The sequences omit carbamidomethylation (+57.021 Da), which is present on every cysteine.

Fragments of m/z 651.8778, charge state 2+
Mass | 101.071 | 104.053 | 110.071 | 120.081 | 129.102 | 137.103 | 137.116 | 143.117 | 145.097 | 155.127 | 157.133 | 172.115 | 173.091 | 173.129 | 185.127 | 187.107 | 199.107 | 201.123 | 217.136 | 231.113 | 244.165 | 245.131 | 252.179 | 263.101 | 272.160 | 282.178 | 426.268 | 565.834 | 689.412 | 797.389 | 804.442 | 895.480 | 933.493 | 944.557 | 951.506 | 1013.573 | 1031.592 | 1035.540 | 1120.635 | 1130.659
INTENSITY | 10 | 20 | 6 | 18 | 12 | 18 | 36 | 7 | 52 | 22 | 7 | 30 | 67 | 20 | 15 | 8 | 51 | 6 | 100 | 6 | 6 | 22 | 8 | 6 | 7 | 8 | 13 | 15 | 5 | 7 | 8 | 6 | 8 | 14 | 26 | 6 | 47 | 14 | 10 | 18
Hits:
1) TAVSGIR(+10.01)PENLK(+8.01) (favoured, 80%)
Fragment ions:
b(2) 173.091
a(2) 145.097
y(9) 1031.592
y(1)-H2O 137.116
y(1) 155.127
y(10) 1130.659
y(10)^2+ 565.834
y(8) 944.557
b(10) 1035.540
b(3) 272.160
a(3) 244.165
y(9)-H2O 1013.573

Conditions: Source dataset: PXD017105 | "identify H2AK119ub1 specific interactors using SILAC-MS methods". The analysed material came from Homo sapiens. Experimental condition: strain: HEK293T; material: nuclear extract pull-down; extract: mononucleosome pull-down, in-gel digest; bait: H2AK119ub1 mononucleosome and unmodified H2A mononucleosome mixed. Digestion was done with trypsin. Spectra were acquired by HCD fragmentation; the instrument was Q Exactive.